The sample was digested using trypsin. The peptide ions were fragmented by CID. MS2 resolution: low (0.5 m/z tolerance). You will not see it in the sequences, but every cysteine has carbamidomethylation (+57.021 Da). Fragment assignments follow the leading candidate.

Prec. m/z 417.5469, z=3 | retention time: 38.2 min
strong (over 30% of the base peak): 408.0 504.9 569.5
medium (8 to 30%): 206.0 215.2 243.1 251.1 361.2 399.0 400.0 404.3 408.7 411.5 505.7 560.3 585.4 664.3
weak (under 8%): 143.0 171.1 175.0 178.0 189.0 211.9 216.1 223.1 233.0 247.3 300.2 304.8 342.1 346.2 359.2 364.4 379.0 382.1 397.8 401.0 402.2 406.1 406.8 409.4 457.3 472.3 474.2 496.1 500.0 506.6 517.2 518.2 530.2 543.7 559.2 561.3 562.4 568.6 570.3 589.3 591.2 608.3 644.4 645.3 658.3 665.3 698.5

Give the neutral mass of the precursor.
The neutral mass is 1249.619 Da, from (m/z − 1.00728) × 3.

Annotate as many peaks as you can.
* 215.2 = a(2)
* 243.1 = b(2)
* 300.2 = b(3)
* 361.2 = y(6)^2
* 404.3 = y(3)-H2O
* 411.5 = precursor-H2O^3
* 504.9 = y(9)^2
* 530.2 = b(5)
* 560.3 = y(10)-H2O^2
* 569.5 = y(10)^2
* 608.3 = y(5)

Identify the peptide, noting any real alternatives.
LEGDDLDAFKK (confident, 99%)

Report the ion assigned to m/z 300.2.
What appears at m/z 300.2 is b(3), namely the first 3 residues (LEG), charge 1+.